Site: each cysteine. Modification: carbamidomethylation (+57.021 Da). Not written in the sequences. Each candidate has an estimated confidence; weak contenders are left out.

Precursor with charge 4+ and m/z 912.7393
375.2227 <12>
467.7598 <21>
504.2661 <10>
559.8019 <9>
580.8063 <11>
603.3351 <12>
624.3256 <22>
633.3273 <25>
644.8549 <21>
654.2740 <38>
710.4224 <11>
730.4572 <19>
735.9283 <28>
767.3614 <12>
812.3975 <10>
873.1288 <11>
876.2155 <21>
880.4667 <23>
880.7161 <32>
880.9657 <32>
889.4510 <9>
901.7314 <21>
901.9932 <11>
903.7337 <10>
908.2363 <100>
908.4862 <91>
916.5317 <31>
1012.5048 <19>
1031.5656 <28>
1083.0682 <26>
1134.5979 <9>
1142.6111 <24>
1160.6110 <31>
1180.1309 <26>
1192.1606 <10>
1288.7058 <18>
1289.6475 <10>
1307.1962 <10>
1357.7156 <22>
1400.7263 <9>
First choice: RPELLTHSTTEVTQPRTNTPVKEDWNVRITK at M+1
Estimated confidence: 0.60
Close rivals: RPELLTHSTTEVTQPRTN(deam)TPVKEDWNVRITK (prob. 0.20); RPELLTHSTTEVTQ(deam)PRTNTPVKEDWNVRITK (prob. 0.10)
Protein's organism: Homo sapiens | Observed mass: 3646.928 Da (M+1 peak)
Peak annotations (top candidate):
ion	m/z
p-NH3++++	908.2363
p-NH3++++ iso1	908.4862
y7	916.5317
y9	1160.6110
y8	1031.5656
y18-NH3++	1083.0682
b21++	1180.1309
b11++	633.3273
y9-H2O	1142.6111
b11-H2O++	624.3256
b8++	467.7598
y10++	644.8549
y6	730.4572
y10	1288.7058
b6	710.4224
y9++	580.8063
b10-H2O++	559.8019
y24++	1400.7263

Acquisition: The sample material stems from Homo sapiens. The proteins underwent trypsin digestion. The technique used to fragment the peptides was HCD.